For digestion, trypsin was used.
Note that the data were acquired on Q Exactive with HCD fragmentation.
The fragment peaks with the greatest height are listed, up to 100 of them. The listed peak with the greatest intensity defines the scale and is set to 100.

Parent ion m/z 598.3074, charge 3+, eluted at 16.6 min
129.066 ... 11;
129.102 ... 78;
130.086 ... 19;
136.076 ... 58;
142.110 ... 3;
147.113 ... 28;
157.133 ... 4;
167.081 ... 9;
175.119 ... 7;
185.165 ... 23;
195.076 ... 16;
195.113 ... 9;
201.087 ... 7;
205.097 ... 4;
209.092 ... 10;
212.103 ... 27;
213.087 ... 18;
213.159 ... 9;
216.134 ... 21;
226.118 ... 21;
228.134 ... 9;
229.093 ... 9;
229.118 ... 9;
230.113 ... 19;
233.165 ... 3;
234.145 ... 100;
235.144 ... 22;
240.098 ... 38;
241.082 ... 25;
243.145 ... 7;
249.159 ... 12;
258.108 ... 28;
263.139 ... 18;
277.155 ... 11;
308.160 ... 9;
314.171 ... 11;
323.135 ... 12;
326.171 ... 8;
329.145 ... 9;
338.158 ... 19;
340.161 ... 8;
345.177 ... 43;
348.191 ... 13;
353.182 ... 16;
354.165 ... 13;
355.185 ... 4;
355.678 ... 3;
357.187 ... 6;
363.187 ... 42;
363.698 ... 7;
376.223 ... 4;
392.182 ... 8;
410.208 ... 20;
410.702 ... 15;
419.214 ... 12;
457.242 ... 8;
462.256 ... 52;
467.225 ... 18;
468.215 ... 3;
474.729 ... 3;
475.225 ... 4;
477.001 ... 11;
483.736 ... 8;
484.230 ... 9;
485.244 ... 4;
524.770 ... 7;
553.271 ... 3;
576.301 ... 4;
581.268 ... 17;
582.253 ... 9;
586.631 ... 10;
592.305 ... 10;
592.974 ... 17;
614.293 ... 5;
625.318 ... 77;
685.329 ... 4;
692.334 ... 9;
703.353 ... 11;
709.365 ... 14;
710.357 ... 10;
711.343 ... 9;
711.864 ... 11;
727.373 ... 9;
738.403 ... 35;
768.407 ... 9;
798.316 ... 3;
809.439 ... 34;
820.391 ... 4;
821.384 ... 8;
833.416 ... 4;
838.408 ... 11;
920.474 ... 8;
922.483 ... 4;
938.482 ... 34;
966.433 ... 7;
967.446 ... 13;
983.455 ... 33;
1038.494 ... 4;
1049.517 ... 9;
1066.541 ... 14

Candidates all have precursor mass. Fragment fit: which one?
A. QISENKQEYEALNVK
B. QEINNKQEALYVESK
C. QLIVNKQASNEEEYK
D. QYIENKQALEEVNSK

QEINNKQEALYVESK, candidate B. Series b and y, matched ions: 1 for A, 13 for B, 1 for C and 4 for D.

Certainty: firm, 99%
Annotated peaks: y1-H2O at 129.102 | y1-NH3 at 130.086 | Imm-Y at 136.076 | y1 at 147.113 | EA internal at 201.087 | y2-H2O at 216.134 | IN internal at 228.134 | NN internal at 229.093 | VE internal at 229.118 | a2 at 230.113 | y2 at 234.145 | YV-CO internal at 235.144 | b2-H2O at 240.098 | b2-NH3 at 241.082 | NK internal at 243.145 | LY-CO internal at 249.159 | b2 at 258.108 | YV internal at 263.139 | LY internal at 277.155 | EAL internal at 314.171 | QEA internal at 329.145 | y3-H2O at 345.177 | ALY internal at 348.191 | b3-H2O at 353.182 | b3-NH3 at 354.165 | b6-H2O++ at 355.185 | b6-NH3++ at 355.678 | NNK internal at 357.187 | y3 at 363.187 | LYV internal at 376.223 | YVE internal at 392.182 | b7-H2O++ at 419.214 | KQEA internal at 457.242 | y4 at 462.256 | b4-H2O at 467.225 | b8-H2O++ at 483.736 | b8-NH3++ at 484.230 | NNKQ internal at 485.244 | y9-H2O++ at 524.770 | b5-H2O at 581.268 | b5-NH3 at 582.253 | precursor-H2O+++ at 592.305 | y5 at 625.318 | y12-NH3++ at 703.353 | b6-H2O at 709.365 | y12++ at 711.864 | b6 at 727.373 | y6 at 738.403 | y13++ at 768.407 | y7 at 809.439 | b7-NH3 at 838.408 | y8-H2O at 920.474 | y8 at 938.482 | b8-NH3 at 967.446 | y9-NH3 at 1049.517 | y9 at 1066.541